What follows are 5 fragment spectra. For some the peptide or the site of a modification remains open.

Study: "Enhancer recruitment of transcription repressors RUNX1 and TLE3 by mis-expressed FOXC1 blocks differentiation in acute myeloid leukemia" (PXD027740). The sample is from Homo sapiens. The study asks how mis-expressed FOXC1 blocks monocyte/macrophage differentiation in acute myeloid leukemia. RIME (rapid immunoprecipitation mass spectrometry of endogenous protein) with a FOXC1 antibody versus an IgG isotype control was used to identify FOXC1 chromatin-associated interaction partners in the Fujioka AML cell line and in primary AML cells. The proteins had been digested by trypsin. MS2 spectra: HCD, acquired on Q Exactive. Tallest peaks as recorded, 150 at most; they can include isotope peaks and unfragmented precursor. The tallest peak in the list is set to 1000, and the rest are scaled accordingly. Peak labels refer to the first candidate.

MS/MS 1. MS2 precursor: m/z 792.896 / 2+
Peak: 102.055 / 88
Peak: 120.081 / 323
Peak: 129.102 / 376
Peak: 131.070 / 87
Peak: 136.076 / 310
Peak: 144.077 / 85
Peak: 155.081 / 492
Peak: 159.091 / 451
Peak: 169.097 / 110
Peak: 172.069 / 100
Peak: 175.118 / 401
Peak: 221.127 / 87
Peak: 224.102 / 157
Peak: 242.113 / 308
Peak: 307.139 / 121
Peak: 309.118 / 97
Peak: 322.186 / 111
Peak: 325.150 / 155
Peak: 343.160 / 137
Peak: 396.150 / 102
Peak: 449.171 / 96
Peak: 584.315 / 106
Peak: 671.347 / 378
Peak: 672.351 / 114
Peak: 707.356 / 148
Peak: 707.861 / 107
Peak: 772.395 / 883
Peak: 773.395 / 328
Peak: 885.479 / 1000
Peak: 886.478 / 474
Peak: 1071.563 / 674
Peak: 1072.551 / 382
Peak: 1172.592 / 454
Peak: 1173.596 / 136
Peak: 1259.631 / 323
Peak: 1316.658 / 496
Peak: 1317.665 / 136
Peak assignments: 175.118 -> y1, 322.186 -> y2, 584.315 -> y4, 671.347 -> y5, 772.395 -> y6, 885.479 -> y7, 1071.563 -> y8, 1259.631 -> y10, 1316.658 -> y11, 707.356 -> y12++, 172.069 -> b2, 309.118 -> b4-NH3, 396.150 -> b5-NH3, 144.077 -> a2, 155.081 -> internal PG, 224.102 -> internal PGS-H2O, 242.113 -> internal PGS, 343.160 -> internal PGST, 120.081 -> immonium F, 136.076 -> immonium Y, 159.091 -> immonium W, 672.351 -> y5 iso1, 707.861 -> y12++ iso1, 773.395 -> y6 iso1, 886.478 -> y7 iso1, 1317.665 -> y11 iso1
Plausible peptides:
  GNPGSTWLTSYVFR (0.99)
Modifications: none
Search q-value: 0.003

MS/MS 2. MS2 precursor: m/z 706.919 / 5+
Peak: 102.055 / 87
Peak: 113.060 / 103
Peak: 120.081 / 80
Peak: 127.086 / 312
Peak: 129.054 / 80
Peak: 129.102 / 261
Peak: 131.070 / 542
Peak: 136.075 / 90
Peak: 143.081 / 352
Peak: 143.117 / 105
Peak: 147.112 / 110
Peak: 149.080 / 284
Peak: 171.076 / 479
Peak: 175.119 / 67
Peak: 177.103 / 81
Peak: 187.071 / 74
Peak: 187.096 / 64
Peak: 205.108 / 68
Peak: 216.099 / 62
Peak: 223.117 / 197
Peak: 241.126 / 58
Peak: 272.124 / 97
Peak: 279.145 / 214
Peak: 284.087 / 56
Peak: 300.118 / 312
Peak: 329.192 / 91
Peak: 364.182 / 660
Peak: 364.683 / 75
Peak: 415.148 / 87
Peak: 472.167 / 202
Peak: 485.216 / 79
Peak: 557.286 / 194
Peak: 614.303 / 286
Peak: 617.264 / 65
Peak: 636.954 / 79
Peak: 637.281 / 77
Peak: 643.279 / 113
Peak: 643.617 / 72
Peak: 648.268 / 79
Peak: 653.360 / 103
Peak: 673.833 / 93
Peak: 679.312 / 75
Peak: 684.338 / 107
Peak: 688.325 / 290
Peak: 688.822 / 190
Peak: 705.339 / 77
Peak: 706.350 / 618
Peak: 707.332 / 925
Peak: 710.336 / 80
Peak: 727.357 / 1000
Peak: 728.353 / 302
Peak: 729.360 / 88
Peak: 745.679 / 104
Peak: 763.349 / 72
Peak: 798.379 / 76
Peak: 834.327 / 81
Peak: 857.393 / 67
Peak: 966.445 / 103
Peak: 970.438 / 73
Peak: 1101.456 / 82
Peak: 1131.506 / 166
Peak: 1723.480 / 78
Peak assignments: no ion series assigned
Plausible peptides: unassigned

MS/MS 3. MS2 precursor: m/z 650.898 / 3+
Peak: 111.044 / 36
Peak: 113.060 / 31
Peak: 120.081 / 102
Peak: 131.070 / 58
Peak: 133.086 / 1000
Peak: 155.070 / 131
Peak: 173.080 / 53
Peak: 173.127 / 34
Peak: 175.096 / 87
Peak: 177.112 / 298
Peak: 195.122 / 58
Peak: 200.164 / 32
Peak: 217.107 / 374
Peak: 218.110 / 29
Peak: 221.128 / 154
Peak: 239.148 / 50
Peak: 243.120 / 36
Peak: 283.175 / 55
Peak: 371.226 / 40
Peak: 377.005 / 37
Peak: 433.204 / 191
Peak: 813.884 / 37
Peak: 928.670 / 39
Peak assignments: no ion series assigned
Plausible peptides: no peptide assigned

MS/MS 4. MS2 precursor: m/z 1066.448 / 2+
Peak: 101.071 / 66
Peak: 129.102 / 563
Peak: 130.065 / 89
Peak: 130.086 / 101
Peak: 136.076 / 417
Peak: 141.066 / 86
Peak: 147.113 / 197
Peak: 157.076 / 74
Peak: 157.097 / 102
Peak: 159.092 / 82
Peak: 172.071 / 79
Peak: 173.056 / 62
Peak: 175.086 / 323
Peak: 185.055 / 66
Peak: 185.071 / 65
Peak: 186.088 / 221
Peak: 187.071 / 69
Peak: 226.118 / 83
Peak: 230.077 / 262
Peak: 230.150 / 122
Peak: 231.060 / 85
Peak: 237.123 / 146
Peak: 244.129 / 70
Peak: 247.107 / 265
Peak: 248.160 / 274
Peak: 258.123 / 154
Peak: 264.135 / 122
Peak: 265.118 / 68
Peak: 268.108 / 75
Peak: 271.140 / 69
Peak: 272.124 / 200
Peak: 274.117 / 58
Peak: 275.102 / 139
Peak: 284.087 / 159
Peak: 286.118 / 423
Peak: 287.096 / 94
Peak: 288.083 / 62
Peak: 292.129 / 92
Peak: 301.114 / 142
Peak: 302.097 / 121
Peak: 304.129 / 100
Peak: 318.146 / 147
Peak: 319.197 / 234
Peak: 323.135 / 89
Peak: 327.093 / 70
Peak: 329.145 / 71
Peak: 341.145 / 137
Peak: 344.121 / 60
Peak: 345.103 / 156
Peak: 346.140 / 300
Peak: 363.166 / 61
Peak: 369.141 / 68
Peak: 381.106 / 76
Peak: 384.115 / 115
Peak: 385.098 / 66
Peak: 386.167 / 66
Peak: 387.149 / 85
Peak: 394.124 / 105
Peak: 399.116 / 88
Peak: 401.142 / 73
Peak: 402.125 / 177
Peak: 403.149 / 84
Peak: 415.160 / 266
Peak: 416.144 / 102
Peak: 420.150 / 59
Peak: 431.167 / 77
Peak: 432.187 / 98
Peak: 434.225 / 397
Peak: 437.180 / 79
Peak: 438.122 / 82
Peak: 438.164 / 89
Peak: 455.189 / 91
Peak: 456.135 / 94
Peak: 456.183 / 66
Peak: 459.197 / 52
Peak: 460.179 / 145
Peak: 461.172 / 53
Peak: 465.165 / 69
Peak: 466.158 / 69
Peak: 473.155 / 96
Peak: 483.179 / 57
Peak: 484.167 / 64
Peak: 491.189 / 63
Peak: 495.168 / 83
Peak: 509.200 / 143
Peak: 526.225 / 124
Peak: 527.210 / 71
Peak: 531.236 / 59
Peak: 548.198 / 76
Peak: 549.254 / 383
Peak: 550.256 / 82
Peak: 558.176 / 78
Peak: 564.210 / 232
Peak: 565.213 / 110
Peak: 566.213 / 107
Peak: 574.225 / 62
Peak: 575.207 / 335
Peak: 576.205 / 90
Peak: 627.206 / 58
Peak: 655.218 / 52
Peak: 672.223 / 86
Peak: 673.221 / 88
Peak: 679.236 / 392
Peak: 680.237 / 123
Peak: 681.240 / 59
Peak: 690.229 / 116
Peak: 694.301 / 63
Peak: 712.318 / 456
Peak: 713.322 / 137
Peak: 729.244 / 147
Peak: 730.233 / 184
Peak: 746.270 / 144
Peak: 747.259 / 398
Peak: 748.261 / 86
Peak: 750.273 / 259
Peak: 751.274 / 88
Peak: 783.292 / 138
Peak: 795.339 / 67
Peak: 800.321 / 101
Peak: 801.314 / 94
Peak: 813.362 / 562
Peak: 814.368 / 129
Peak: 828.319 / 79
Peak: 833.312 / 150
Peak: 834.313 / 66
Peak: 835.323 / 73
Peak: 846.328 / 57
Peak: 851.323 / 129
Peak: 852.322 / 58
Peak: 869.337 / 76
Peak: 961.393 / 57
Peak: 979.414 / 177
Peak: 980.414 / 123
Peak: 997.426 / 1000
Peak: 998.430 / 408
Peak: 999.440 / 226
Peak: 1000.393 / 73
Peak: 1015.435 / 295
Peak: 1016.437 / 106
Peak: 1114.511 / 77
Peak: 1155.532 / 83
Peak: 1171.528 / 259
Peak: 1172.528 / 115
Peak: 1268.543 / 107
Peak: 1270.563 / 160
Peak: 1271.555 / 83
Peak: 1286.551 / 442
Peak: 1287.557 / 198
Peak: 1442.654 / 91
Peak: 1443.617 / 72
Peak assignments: no ion series assigned
Plausible peptides: none found

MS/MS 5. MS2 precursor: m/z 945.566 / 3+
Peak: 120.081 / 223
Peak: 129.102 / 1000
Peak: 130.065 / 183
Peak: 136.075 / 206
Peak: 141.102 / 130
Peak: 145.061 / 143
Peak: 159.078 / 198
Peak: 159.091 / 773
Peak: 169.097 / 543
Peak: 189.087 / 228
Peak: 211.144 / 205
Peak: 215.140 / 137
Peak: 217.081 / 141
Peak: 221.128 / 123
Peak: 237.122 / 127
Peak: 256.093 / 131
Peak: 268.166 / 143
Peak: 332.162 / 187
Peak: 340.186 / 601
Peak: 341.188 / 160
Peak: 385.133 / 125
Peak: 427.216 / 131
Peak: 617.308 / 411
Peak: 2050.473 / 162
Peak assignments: no ion series assigned
Plausible peptides: unidentified